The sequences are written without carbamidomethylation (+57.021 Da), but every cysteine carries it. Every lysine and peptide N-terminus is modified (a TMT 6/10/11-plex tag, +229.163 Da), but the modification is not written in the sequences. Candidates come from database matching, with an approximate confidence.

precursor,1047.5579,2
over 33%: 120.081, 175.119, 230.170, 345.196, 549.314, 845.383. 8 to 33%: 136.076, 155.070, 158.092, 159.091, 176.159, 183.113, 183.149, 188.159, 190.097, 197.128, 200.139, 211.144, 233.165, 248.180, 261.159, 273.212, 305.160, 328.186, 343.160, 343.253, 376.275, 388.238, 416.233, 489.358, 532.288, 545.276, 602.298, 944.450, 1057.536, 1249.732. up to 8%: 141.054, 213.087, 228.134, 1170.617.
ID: DAEGQDVLLFIDNIFR
Confidence in the match: almost certain
Elemental formula: C92[13C]4H149N22[15N]O29
Error: +0.8 ppm
Matched intensity: 71%
Bond coverage: 10 of 15
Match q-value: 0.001
Measured neutral mass: 2093.101 Da
Residues whose order the peaks leave open: Q5-D6, F10-D12, N13-F15
Peaks accounted for:
120.081 F immonium
158.092 y1-NH3
175.119 y1
200.139 int NI-CO
228.134 int NI
230.170 tag ion
233.165 int LF-CO
261.159 int LF
305.160 y2-NH3
328.186 int DVL
343.160 int QDV
345.196 b1
388.238 a2
416.233 b2
532.288 y4-NH3
545.276 b3
549.314 y4
602.298 b4
845.383 b6
944.450 b7
1057.536 b8
1170.617 b9
1249.732 y10

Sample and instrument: The sample was digested using trypsin. Acquisition: HCD on Q Exactive.